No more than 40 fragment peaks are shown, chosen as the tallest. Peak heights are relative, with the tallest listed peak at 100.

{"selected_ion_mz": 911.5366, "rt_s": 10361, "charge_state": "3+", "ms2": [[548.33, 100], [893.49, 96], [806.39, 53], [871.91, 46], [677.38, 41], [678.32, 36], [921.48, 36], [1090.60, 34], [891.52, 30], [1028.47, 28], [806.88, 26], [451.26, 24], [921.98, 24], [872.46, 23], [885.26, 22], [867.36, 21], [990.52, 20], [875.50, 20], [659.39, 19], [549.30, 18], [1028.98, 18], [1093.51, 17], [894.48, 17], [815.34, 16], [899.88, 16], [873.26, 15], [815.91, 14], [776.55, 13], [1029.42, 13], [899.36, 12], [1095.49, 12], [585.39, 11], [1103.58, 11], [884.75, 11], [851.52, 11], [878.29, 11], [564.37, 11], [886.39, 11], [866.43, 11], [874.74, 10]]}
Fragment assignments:
mz,ion
451.26,y1+ +K(tmtpro)
548.33,y2+ +P
677.38,y3+ +E
776.55,y4+ +V
891.52,y5+ +D
990.52,y6+ +V
1103.58,y7+ +L
1090.60,b7+
815.34,b12++
871.91,b13++ +L
921.48,b14++ +V
806.39,b12-H2O++
659.39,y9++ or y3-H2O+
1028.47,b16++ or y16++
549.30,y2+ M+1
Best candidate: (tmtpro)-FILPDSLPLDTLLVDVEPK(tmtpro) (prob. 99%)
Modified residues: a TMTpro tag on the N-terminus and a TMTpro tag on K19
Molecular formula: C116[13C]14H212N22[15N]4O36
Share of listed intensity explained: 50%
Backbone bonds with an ion: 8 of 18
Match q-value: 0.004
Protein's organism: Homo sapiens
Stretches of unproven order: F1-L7, P8-L12

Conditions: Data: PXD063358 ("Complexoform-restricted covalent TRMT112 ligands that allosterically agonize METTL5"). Derived from Homo sapiens. The protease used was trypsin. Fragmented using CID. MS2 resolution: low (0.5 m/z tolerance).